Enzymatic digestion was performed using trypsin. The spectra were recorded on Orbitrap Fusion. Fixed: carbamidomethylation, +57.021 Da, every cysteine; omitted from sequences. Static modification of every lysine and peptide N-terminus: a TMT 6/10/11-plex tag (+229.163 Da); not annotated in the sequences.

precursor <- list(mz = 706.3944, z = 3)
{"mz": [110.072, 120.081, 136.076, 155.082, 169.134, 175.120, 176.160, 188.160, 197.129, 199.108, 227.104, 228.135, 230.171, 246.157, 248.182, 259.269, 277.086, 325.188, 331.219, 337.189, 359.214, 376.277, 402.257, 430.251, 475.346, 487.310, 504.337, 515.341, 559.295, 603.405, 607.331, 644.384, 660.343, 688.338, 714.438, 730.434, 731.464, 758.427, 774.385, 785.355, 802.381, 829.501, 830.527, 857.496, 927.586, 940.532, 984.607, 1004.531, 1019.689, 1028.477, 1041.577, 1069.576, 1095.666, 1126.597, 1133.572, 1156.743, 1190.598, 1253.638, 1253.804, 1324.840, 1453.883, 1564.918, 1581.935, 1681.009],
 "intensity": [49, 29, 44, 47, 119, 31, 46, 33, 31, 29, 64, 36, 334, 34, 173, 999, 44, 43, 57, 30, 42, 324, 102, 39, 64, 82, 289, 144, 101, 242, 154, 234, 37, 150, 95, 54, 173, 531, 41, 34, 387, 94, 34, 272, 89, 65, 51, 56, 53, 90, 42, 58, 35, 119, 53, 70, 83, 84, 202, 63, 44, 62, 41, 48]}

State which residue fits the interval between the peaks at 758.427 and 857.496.
The gap comes to 99.069. The residue that fits is valine (V), residue mass 99.068.

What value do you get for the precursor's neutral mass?
Evaluating 3 × (m/z − 1.00728) gives 2116.161 Da.

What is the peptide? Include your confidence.
  TALENVM[Oxidation]EGPVQVQK, probability 99%

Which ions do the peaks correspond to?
{"758.427": "b_5", "230.171": "tag ion", "376.277": "y_1", "504.337": "y_2", "857.496": "b_6", "603.405": "y_3", "644.384": "b_4", "731.464": "y_4", "515.341": "b_3", "1126.597": "b_9-CH4SO", "402.257": "b_2", "714.438": "y_4-NH3", "829.501": "a_6", "927.586": "y_6", "1190.598": "b_9", "487.310": "y_2-NH3", "940.532": "b_7-CH4SO", "1069.576": "b_8-CH4SO", "331.219": "b_1", "1004.531": "b_7", "730.434": "a_5", "1133.572": "b_8", "984.607": "y_7", "325.188": "internal-PVQ", "830.527": "y_5"}

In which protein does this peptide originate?
L-cystine import ATP-binding protein TcyC (tcyC, P39456), residues 97 to 111.

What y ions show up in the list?
y1, y2, y3, y4, y5, y6 and y7.

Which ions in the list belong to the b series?
b1, b2, b3, b4, b5, b6, b7, b8 and b9.